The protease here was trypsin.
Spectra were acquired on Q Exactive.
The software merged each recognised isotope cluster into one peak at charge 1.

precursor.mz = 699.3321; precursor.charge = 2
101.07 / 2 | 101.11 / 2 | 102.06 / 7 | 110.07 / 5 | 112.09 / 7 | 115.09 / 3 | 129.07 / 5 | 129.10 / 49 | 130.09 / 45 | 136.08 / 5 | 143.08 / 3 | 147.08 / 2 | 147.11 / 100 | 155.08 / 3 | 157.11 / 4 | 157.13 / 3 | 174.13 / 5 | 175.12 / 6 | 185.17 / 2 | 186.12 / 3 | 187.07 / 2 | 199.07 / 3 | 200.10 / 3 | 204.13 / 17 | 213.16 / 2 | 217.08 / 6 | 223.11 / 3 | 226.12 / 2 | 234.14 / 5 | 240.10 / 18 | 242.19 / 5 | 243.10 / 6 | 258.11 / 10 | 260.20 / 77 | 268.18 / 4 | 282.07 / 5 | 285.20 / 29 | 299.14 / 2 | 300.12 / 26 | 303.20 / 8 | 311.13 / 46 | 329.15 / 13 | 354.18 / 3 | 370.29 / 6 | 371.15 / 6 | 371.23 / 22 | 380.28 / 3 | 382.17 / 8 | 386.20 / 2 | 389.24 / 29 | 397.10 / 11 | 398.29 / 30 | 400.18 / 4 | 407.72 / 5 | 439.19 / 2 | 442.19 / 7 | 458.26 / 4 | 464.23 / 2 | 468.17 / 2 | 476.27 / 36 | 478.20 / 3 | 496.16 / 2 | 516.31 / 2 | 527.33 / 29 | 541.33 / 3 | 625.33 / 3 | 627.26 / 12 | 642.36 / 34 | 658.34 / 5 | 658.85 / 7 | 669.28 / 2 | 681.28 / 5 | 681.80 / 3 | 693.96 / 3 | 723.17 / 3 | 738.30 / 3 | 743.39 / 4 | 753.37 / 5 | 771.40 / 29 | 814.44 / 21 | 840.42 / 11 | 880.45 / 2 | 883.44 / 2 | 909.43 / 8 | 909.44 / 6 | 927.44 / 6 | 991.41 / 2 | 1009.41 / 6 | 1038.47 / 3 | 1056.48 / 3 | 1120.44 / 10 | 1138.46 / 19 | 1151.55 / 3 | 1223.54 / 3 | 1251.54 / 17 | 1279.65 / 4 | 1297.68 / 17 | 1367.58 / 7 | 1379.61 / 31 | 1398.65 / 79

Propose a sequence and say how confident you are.
RKLEDEC[Trioxidation]SELK
Estimated confidence: 0.90

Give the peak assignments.
101.11 imm. K | 102.06 imm. E | 112.09 imm. R-NH3 | 129.10 y1-H2O | 130.09 y1-NH3 | 147.11 y1 | 199.07 int SE-H2O | 217.08 int SE | 242.19 y2-H2O | 260.20 y2 | 268.18 b2-NH3 | 285.20 b2 | 370.29 a3 | 371.23 y3-H2O | 380.28 b3-H2O | 386.20 b6(2+) | 389.24 y3 | 398.29 b3 | 458.26 y4-H2O | 476.27 y4 | 527.33 b4 | 625.33 b5-NH3 | 627.26 y5 | 642.36 b5 | 738.30 y6-H2O | 771.40 b6 | 991.41 b8-H2O | 1138.46 b9 | 1223.54 y10-H2O | 1251.54 b10

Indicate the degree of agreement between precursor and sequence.
The error is -0.5 ppm, given a calculated m/z of 699.3325.